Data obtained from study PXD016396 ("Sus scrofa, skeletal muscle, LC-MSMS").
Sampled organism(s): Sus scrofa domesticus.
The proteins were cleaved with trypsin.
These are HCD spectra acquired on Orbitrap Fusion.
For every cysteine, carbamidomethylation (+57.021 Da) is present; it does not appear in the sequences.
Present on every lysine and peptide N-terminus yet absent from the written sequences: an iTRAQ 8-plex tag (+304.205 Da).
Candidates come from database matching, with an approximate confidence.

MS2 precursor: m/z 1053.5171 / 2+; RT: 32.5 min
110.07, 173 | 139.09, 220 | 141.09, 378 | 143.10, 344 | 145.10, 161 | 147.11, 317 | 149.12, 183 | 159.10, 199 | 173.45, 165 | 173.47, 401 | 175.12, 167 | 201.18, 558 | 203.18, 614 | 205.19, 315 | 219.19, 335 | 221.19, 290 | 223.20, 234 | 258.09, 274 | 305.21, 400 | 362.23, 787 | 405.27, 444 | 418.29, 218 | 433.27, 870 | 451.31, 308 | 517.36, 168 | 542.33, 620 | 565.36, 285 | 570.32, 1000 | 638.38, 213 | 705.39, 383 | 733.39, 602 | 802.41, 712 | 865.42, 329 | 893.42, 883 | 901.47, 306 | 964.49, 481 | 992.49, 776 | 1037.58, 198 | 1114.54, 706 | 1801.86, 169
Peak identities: 451.31 y1 +K; 565.36 y2 +N; 1114.54 y6; 362.23 b1 +G; 433.27 b2 +A; 570.32 b3 +H; 733.39 b4 +Y; 893.42 b5 +C; 992.49 b6 +V; 405.27 a2; 542.33 a3; 705.39 a4; 865.42 a5; 964.49 a6; 258.09 int. PC; 110.07 immonium H
Best hit: GAHYCVPCYENK, 0.99
Monoisotopic mass: 2105.0284 Da; Bonds covered: 8 of 11; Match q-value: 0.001; Neutral mass: 2105.020 Da; Residues whose order the peaks leave open: P7-E10